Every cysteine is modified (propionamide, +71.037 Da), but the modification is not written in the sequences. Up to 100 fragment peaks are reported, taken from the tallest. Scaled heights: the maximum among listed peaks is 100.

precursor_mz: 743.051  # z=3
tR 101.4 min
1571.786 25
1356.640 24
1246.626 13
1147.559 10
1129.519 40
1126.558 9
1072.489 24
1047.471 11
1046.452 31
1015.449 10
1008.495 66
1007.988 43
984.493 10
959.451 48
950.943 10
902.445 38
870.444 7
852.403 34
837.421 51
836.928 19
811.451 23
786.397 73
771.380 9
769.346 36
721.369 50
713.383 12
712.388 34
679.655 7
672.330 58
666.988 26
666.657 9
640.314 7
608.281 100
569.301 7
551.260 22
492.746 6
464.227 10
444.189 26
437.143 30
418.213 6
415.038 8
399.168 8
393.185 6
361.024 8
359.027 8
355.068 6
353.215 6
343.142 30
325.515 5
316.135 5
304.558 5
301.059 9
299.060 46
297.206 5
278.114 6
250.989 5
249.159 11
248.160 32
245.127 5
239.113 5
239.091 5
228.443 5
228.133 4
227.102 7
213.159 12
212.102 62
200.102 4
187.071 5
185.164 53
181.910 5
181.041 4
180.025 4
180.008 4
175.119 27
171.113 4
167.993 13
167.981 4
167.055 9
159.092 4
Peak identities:
786.40,y14++
1008.50,y18++ iso1
672.33,y18+++
185.16,a2
1007.99,y18++
902.45,y16++
712.39,y6
248.16,y2
343.14,int(PNM)
444.19,int(PNMT)
1571.79,y14
811.45,y7
836.93,y15++
1246.63,y11
213.16,b2
1147.56,y10
950.94,y17-NH3++
Proposed peptides:
  LVPNMTPEVVGEQVTSYLTK and a sodium ion in place of a proton (+21.982 Da), position not fixed by the fragments: 0.90
Protein: Cytosolic non-specific dipeptidase (CNDP2, Q96KP4)
Protein positions: 344-363
Protein's organism: Homo sapiens
Observed mass: 2226.131 Da

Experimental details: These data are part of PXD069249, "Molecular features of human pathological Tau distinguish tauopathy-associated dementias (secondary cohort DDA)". Species: Homo sapiens. The sample: material: brain tissue, Brodmann area 39; extract: sarkosyl-insoluble fraction; clinical group: Pick's disease. Protein cleavage by trypsin. MS instrument: Q Exactive HF | fragmentation: HCD.